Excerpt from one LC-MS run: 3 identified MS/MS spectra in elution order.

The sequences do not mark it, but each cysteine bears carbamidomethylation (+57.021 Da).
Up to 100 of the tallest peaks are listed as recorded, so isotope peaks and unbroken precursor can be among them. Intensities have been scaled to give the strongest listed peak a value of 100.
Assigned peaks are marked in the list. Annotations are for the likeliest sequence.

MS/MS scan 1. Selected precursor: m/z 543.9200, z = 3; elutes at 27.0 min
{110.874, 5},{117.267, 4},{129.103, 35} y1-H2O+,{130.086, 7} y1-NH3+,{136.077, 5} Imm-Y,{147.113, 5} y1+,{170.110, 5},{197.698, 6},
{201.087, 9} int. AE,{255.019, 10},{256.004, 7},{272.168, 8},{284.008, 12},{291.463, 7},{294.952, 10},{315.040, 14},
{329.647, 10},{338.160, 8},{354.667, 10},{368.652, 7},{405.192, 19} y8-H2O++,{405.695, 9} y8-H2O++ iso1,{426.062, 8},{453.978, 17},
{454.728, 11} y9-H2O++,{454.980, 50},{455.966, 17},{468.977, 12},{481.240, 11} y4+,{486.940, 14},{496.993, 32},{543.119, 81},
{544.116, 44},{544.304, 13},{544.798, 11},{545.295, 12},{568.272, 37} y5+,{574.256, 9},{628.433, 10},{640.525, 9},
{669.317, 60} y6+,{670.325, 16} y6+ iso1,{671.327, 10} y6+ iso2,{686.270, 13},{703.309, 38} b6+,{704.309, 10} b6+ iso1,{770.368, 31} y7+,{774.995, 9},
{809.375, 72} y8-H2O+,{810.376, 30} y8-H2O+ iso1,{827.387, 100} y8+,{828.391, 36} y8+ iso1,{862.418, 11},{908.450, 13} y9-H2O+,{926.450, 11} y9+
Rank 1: MKENAEVGTTSNGYK selected as M+1
Assignment confidence: 85%
Also possible: another sequence or form, 15%
Matched intensity: 54% | Bond coverage: 7 of 14 | Stretches of unproven order: M1-E6, N12-Y14

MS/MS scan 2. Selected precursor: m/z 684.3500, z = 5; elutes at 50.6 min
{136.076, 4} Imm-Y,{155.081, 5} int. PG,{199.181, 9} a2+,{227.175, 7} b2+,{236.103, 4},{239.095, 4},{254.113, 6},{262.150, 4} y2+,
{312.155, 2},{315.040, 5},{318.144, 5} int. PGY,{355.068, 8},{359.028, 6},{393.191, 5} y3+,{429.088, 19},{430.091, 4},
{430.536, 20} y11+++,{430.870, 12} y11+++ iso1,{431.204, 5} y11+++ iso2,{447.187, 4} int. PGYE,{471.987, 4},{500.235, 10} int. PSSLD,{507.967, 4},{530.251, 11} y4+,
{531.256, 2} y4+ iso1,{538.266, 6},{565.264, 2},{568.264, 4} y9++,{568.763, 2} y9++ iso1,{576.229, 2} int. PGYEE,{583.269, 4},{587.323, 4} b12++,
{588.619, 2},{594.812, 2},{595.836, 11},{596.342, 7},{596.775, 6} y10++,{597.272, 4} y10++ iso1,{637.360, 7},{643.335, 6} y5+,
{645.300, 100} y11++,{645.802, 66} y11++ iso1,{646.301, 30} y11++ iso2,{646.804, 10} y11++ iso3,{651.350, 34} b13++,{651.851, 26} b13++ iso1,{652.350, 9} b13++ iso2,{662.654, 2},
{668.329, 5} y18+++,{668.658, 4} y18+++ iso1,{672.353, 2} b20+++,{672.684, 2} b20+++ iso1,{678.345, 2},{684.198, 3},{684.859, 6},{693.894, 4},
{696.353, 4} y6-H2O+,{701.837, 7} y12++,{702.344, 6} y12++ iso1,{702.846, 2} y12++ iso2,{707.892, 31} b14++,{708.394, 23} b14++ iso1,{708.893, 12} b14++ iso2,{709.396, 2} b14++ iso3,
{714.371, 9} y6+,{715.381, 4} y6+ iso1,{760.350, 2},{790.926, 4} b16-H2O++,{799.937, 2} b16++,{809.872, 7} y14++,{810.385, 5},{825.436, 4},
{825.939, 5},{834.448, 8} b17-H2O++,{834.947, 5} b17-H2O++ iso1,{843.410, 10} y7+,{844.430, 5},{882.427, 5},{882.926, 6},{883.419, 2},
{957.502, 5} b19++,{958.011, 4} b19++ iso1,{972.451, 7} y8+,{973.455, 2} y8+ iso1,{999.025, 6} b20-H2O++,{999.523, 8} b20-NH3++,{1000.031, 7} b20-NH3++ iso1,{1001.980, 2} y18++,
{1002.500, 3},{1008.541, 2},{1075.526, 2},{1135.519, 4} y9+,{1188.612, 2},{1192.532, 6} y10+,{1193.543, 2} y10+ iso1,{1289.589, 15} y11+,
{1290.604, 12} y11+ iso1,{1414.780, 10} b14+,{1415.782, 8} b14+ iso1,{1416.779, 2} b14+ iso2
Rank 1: ILAVAHSHSSLGQLPSSLDTLPGYEEALHMSR selected as M+1
Assignment confidence: 90%
Matched intensity: 80% | Bond coverage: 18 of 31 | Stretches of unproven order: A3-G12, P15-S16, S17-L18, S31-R32

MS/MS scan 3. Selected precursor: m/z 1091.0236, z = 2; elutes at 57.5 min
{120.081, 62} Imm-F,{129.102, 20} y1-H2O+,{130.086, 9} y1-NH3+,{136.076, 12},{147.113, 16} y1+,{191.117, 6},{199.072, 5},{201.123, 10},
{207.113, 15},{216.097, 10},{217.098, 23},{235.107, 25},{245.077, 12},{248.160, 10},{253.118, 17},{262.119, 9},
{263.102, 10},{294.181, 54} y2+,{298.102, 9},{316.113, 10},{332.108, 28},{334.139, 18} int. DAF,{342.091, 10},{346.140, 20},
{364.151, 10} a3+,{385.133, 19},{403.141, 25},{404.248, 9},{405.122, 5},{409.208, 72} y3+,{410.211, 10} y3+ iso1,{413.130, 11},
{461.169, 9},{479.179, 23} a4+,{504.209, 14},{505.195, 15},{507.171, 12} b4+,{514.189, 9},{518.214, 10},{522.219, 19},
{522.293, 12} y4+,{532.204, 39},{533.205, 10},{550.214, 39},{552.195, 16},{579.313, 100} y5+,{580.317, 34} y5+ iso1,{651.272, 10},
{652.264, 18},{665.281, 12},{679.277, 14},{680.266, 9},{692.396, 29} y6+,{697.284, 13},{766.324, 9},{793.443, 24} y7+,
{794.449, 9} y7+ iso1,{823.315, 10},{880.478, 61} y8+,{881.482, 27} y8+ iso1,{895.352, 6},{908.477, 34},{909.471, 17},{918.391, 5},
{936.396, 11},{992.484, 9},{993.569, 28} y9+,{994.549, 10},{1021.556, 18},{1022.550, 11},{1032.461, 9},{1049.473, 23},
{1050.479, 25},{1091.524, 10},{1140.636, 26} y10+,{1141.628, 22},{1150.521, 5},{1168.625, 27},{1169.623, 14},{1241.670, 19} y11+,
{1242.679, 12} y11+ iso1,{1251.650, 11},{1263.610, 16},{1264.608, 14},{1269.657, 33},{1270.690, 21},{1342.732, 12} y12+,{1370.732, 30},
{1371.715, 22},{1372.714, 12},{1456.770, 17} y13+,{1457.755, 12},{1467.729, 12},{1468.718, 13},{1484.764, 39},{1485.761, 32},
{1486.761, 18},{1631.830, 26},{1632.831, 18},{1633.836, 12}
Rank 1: [Acetyl]-FSDDAFNTTFISTIGIDFK
Assignment confidence: 99%
Mass error: +0.6 ppm | Matched intensity: 38% | Bond coverage: 14 of 18 | Stretches of unproven order: F1-D4, A5-F6

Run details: Source species: Homo sapiens. The peptides come from proteins digested with trypsin. How were the ions fragmented? By HCD.